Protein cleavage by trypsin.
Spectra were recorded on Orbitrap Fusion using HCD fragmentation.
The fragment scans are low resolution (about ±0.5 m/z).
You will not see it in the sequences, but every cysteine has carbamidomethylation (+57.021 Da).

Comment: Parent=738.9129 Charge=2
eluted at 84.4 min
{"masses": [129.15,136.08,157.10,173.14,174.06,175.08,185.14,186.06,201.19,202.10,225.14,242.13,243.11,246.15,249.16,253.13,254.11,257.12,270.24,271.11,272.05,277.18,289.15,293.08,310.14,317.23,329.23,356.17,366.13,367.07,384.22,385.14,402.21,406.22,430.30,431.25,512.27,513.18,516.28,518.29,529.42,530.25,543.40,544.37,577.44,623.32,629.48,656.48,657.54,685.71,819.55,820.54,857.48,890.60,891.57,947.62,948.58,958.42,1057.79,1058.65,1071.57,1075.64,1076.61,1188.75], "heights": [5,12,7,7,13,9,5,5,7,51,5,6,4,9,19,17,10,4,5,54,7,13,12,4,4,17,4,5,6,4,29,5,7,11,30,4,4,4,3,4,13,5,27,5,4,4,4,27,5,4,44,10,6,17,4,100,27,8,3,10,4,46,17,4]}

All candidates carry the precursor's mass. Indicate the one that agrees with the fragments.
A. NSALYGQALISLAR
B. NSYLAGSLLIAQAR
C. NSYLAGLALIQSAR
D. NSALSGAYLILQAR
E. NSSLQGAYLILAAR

E; NSSLQGAYLILAAR. b and y ions with a match: 3 for A, 3 for B, 3 for C, 5 for D and 15 for E.

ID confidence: 99%
Peak annotations: 246.15 = y(2)+ +AR | 317.23 = y(3)+ +A | 430.30 = y(4)+ +L | 543.40 = y(5)+ +I | 656.48 = y(6)+ +L | 819.55 = y(7)+ +Y | 890.60 = y(8)+ +A | 947.62 = y(9)+ +G | 1075.64 = y(10)+ +Q | 1188.75 = y(11)+ +L | 202.10 = b(2)+ +NS | 289.15 = b(3)+ +S | 402.21 = b(4)+ +L | 530.25 = b(5)+ +Q | 157.10 = y(1)-H2O+ | 1058.65 = y(10)-NH3+ | 185.14 = b(2)-NH3+ | 271.11 = b(3)-H2O+ | 384.22 = b(4)-H2O+ | 512.27 = b(5)-H2O+ | 513.18 = b(5)-NH3+ | 174.06 = a(2)+ | 136.08 = immonium Y | 431.25 = y(4)+ 13C | 544.37 = y(5)+ 13C | 657.54 = y(6)+ 13C | 820.54 = y(7)+ 13C | 891.57 = y(8)+ 13C | 948.58 = y(9)+ 13C | 1076.61 = y(10)+ 13C